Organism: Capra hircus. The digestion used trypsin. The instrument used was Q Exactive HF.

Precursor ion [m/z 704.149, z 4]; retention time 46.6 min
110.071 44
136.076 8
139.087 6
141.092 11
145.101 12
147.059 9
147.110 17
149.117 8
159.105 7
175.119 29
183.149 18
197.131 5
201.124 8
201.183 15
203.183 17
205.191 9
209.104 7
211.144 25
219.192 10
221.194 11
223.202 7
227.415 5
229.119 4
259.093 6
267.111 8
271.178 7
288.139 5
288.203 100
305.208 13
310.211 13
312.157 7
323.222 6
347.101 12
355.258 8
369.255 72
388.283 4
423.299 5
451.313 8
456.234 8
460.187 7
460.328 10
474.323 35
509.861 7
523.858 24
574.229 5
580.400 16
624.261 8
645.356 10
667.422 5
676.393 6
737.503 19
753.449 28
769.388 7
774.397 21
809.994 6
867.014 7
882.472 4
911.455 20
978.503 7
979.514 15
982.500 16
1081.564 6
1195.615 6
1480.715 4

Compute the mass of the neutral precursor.
It is 2812.567 Da, since (m/z − 1.00728) × 4 gives that value.

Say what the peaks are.
y2	288.203
b1²⁺	369.255
imm. H	110.071
b3²⁺	474.323
y1	175.119
b8²⁺	753.449
int. PL	211.144
b4²⁺	523.858
y6	774.397
y7	911.455
b1	737.503
int. PL-CO	183.149
y8	982.500
b5²⁺	580.400
int. PLV	310.211
int. C(pam)GD	347.101
y5	645.356
y7²⁺	456.234
int. DL-CO	201.124
int. AH	209.104
int. LC(pam)GD	460.187
y2-NH3	271.178
b10²⁺	867.014
b9²⁺	809.994
int. EE	259.093
y9	1081.564
y10	1195.615
b6²⁺	667.422
int. LC(pam)	288.139
y13	1480.715
int. DL	229.119

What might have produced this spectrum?
(itraq8)-K(itraq8)PLVLC(pam)GDLNVAHEEIDLR (0.90)

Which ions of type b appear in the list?
b1, b3, b4, b5, b6, b8, b9 and b10.

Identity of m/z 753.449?
That peak, m/z 753.449, is b8²⁺: the first 8 residues (KPLVLCGD), charge 2+.

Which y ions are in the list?
y1, y2, y5, y6, y7, y8, y9, y10 and y13.

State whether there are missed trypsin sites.
None were missed.